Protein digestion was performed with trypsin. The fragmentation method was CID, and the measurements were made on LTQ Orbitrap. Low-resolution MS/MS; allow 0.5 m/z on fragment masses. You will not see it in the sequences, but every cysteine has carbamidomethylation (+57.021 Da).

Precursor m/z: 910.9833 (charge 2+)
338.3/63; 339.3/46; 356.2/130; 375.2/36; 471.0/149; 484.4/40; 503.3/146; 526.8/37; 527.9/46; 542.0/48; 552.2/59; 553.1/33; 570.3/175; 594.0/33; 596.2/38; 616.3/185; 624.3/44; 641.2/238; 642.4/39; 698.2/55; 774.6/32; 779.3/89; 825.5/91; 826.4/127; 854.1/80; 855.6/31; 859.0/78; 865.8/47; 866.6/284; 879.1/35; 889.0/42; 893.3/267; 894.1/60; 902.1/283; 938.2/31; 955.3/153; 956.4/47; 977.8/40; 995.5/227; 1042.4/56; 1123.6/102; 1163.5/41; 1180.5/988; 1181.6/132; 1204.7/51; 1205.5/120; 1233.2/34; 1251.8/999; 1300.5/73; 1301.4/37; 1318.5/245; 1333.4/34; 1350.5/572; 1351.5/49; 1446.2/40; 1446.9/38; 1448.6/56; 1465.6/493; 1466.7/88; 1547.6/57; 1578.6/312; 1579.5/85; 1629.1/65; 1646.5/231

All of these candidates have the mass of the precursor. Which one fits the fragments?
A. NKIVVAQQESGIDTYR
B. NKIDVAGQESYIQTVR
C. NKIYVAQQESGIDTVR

The answer is NKIDVAGQESYIQTVR, option B. Per candidate, the matched b and y ions number 7 for A, 27 for B and 9 for C.

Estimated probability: 99%
Identified fragments:
- y11, 1251.8
- y10, 1180.5
- y12, 1350.5
- y13, 1465.6
- y14, 1578.6
- y7, 866.6
- p-H2O(2+), 902.1
- b12, 1318.5
- b6, 641.2
- b15, 1646.5
- y8, 995.5
- y5, 616.3
- b5, 570.3
- b9, 955.3
- b4, 471.0
- y4, 503.3
- y10 isotope, 1181.6
- b3, 356.2
- b8, 826.4
- b11, 1205.5
- y9, 1123.6
- y6, 779.3
- y13 isotope, 1466.7
- y14 isotope, 1579.5
- y15(2+), 854.1
- b12-H2O, 1300.5
- b3-H2O, 338.3
- b5-H2O, 552.2
- b14, 1547.6
- y13-NH3, 1448.6
- b10, 1042.4
- b7, 698.2
- y12 isotope, 1351.5
- b9 isotope, 956.4
- b6-NH3, 624.3
- y10-NH3, 1163.5
- y3, 375.2
- b9-NH3, 938.2